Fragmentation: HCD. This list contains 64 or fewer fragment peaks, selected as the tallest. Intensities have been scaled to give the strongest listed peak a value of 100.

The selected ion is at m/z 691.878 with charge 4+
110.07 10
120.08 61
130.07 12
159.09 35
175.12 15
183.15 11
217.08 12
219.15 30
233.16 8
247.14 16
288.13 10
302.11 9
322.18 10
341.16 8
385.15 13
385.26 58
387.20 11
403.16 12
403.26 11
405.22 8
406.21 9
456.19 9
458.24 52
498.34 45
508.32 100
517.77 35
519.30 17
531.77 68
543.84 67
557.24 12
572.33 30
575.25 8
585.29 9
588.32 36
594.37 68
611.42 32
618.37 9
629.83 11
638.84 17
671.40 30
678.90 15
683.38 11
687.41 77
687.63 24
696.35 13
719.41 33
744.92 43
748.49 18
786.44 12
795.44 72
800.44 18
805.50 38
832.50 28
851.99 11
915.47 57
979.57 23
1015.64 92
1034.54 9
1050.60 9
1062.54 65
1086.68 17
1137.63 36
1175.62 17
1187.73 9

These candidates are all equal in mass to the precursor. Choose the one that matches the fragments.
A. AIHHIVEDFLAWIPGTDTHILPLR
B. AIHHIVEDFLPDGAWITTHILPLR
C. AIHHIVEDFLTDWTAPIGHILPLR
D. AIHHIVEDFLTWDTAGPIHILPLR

Answer: C, AIHHIVEDFLTDWTAPIGHILPLR. Matched b and y ions per candidate: 17 for A, 17 for B, 28 for C and 25 for D.

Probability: 99%
What each peak is: y9^2+ (508.32), y9 (1015.64), y12^2+ (687.41), y14^2+ (795.44), y11^2+ (594.37), b9^2+ (531.77), y10^2+ (543.84), b9 (1062.54), imm(F) (120.08), y3 (385.26), b8 (915.47), b8^2+ (458.24), y4 (498.34), y13^2+ (744.92), y7 (805.50), b10^2+ (588.32), imm(W) (159.09), y5 (611.42), b5 (572.33), b6 (671.40), prec-NH3^4+ (687.63), y6 (748.49), b7 (800.44), b11^2+ (638.84), b10 (1175.62), y10 (1086.68), y12-NH3^2+ (678.90), y1 (175.12), b12^2+ (696.35), internal TDW-H2O (385.15), internal TDW (403.16), internal TD (217.08), y14-H2O^2+ (786.44), y7^2+ (403.26), y15^2+ (851.99), b11-H2O^2+ (629.83), imm(H) (110.07), internal WT (288.13), internal DW (302.11), a9 (1034.54), y11 (1187.73)